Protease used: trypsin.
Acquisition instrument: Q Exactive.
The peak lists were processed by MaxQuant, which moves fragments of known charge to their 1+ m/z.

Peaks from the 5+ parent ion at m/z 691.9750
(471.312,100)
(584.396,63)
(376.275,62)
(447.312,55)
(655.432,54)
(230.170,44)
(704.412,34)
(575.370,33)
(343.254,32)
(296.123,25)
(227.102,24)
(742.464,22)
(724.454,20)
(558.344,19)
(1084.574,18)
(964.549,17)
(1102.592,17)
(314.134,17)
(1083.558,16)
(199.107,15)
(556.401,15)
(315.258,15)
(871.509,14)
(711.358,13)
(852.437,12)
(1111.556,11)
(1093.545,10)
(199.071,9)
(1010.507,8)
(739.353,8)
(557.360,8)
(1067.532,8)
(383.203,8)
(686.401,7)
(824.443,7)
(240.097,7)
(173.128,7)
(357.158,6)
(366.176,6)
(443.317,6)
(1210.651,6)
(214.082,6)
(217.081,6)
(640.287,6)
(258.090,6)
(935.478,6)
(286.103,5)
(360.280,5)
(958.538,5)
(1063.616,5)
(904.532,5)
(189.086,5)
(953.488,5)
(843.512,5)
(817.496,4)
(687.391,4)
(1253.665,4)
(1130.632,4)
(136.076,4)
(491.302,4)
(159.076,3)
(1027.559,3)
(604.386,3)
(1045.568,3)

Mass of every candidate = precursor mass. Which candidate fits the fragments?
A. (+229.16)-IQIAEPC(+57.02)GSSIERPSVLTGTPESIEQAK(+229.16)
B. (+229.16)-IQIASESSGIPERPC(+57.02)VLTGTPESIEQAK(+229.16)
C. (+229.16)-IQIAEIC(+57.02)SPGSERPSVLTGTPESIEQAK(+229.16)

The answer is (+229.16)-IQIASESSGIPERPC(+57.02)VLTGTPESIEQAK(+229.16), option B. Tally of matched b and y ions: 12 for A, 17 for B and 12 for C.

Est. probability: 99%
Ion assignments:
internal AS	159.08
internal SE-CO	189.09
internal SE-H2O	199.07
internal TP	199.11
internal SE	217.08
internal PE	227.10
cleaved tag	230.17
internal PC(+57.02)	258.09
internal PES-H2O	296.12
internal PES	314.13
a1	315.26
b1	343.25
internal PC(+57.02)V	357.16
y1	376.28
internal PER	383.20
a2	443.32
y2	447.31
b2	471.31
a3	556.40
y3-H2O	557.36
y3-NH3	558.34
y3	575.37
b3	584.40
internal PERPC(+57.02)	640.29
b4	655.43
y4-H2O	686.40
y4-NH3	687.39
y4	704.41
b5-H2O	724.45
internal PERPC(+57.02)V	739.35
b5	742.46
y5	817.50
a6	843.51
b6	871.51
y6	904.53
b7	958.54
b8-H2O	1027.56
b8	1045.57
b18++	1084.57
b9	1102.59
y8	1130.63